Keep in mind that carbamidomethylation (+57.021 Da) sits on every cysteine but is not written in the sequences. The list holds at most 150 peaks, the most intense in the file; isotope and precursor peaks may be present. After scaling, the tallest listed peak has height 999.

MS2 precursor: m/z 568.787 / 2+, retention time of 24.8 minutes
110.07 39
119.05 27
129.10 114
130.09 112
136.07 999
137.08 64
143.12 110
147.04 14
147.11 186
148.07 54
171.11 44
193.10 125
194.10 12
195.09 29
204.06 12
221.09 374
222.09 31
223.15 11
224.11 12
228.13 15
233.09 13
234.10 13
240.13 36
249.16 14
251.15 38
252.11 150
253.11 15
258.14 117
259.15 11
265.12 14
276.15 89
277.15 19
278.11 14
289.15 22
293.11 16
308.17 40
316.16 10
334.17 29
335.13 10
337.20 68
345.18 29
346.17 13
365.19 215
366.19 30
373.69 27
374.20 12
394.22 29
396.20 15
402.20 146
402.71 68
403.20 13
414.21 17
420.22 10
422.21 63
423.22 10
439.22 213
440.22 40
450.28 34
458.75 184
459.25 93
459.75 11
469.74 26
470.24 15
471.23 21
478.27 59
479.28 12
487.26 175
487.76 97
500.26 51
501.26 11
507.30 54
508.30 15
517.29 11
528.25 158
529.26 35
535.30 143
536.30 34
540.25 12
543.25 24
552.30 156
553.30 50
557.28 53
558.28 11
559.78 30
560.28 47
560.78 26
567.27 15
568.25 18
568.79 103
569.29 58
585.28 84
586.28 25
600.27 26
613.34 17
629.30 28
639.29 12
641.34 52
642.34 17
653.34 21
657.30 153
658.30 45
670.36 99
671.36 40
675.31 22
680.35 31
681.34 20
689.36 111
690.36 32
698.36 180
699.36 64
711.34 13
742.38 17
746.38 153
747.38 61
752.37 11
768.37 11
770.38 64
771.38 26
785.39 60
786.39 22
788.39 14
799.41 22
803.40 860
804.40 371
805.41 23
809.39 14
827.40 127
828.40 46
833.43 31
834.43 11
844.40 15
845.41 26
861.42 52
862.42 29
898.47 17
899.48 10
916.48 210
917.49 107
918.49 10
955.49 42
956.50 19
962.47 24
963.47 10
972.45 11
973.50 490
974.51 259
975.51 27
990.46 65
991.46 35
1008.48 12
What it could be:
* YGLGGHLYEK (confident, 99%)
Elemental formula: C53H77N13O15
Calculated mass: 1135.5662 Da
Intensity explained: 82%
Bonds covered: 9 of 9
Organism: Flavobacterium johnsoniae
Neutral mass: 1135.559 Da
Order not shown by the fragments: none
Ions assigned:
ion	m/z
imm Y	136.07
y7	803.40
y9	973.50
b2	221.09
y7 13C	804.40
y9 13C	974.51
int LGGH	365.19
y3	439.22
y8	916.48
y1	147.11
y8 2+	458.75
b7	698.36
y9 2+	487.26
y4	552.30
y6	746.38
int GGH	252.11
y7 2+	402.20
a2	193.10
y2-H2O	258.14
y1-H2O	129.10
y1-NH3	130.09
y5	689.36
int GL-CO	143.12
y8 13C	917.49
precursor 2+	568.79
a7	670.36
y9 2+ 13C	487.76
y8 2+ 13C	459.25
y2	276.15
b6	585.28
y7 2+ 13C	402.71
b9	990.46
b7 13C	699.36
imm Y 13C	137.08
b8-H2O 2+	422.21
y6 13C	747.38
y7-H2O	785.39
precursor 2+ 13C	569.29
a6	557.28
b8	861.42
y4 13C	553.30
precursor-NH3 2+	560.28
int GL	171.11
y9-H2O	955.49
a7 13C	671.36
int GHL	308.17
y3 13C	440.22
imm H	110.07
int HL	251.15
b9 13C	991.46
y5 13C	690.36
a8	833.43
b2 13C	222.09
b7-H2O	680.35
int LGGH 13C	366.19
precursor-H2O 2+	559.78
y5 2+	345.18
b8 13C	862.42
b3	334.17
int GH	195.09
y6 2+	373.69
y9 13C2	975.51
precursor-NH3 2+ 13C	560.78
b6 13C	586.28
int HLYE	543.25
a9	962.47
y7 13C2	805.41
y7-H2O 13C	786.39
int GHLY	471.23
int LY	277.15
y9-H2O 13C	956.50
int HLY	414.21
y8-H2O	898.47
int YE	293.11
int GLG	228.13
int GGH 13C	253.11
int LY-CO	249.16
int YE-CO	265.12
y6 2+ 13C	374.20
a2 13C	194.10
a8 13C	834.43
y2-H2O 13C	259.15
y8 2+ 13C2	459.75
b9-H2O	972.45
a6 13C	558.28
int HL-CO	223.15
b3-H2O	316.16
y8 13C2	918.49
y8-H2O 13C	899.48
a9 13C	963.47

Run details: The sample originates from Flavobacterium johnsoniae UW101. Conditions of this sample: strain: UW101; material: soluble fraction; extract: SDS-PAGE gel bands, trypsin digest. Digestion protease: trypsin. The instrument in this experiment was Orbitrap Fusion Lumos.